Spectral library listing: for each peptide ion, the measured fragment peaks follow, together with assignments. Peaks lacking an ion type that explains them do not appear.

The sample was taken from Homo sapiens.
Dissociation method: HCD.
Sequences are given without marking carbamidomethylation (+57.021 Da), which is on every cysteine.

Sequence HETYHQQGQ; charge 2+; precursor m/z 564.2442
110.072 999 H immonium
129.066 55 y1-18
130.049 139 y1-17
147.076 309 y1
186.087 43 y2-18
187.072 163 y2-17
204.098 237 y2
239.114 302 a2
249.098 442 b2-18
257.124 91 internal QQ
266.124 100 internal HQ
267.109 965 b2
314.146 247 y3-18
315.129 234 y3-17
332.155 112 y3
368.156 141 b3
398.672 111 b6^2
442.205 221 y4-18
443.191 187 y4-17
460.212 150 y4
462.704 214 b7^2
491.212 94 b8^2
513.209 91 b4-18
530.234 110 internal TYHQ
531.220 174 b4
555.740 234 precursor-17^2
597.278 233 y5
640.287 292 a5
650.267 131 b5-18
668.281 480 b5
760.333 92 y6
778.326 102 b6-18
779.319 45 b6-17
796.339 328 b6
844.358 178 y7-17
861.387 472 y7
924.402 53 b7
972.419 41 y8-18
973.404 99 y8-17
981.414 52 b8
990.427 184 y8
Confidence in the match: very high